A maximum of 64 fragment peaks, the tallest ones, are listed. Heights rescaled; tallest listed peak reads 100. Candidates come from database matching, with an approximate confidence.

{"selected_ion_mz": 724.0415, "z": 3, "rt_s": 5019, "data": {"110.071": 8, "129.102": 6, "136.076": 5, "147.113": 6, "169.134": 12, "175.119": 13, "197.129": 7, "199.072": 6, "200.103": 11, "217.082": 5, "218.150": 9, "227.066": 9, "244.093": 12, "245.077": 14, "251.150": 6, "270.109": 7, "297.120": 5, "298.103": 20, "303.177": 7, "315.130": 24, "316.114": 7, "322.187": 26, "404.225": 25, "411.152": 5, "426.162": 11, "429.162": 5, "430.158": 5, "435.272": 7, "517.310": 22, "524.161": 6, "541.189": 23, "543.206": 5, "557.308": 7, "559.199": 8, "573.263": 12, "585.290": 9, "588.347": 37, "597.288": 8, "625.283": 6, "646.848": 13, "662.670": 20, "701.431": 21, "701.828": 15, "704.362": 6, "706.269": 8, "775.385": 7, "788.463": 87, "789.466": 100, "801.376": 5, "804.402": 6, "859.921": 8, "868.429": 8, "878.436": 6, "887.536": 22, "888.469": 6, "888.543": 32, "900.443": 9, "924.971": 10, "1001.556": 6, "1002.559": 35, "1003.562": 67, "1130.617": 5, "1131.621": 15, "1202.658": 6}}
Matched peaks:
147.11 → y1 +K
218.15 → y2 +A
775.39 → y7
888.47 → y8 +L
1001.56 → y9 +L
646.85 → y12^2+ +GPH
704.36 → y13^2+ +N[Deamidated]
804.40 → y15^2+ +AE
868.43 → y16^2+ +Q
924.97 → y17^2+ +I
662.67 → y18^3+ +H
322.19 → b3 +AIH
435.27 → b4 +I
878.44 → b8
585.29 → b11^2+ +GPH
129.10 → y1-18
859.92 → y16-17^2+
110.07 → H immonium
Interpretation: AIHIQAEN[Deamidated]GPHLLVEAEQ[Deamidated]AK [fairly high, 90%]
Formula: C95H152N26O32
Theoretical neutral mass: 2169.1066 Da
Precursor mass error: -1.8 ppm
Matched intensity: 18%
Cleavages seen: 11 of 19
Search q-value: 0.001
Protein match: Hyaluronan and proteoglycan link protein 1 (HAPLN1, P10915)
Location: 29-48
Taxon: Homo sapiens

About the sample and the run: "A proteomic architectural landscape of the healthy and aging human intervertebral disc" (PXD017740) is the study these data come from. The material is from Homo sapiens. Digest: trypsin. Data were collected with HCD fragmentation on Orbitrap Fusion Lumos.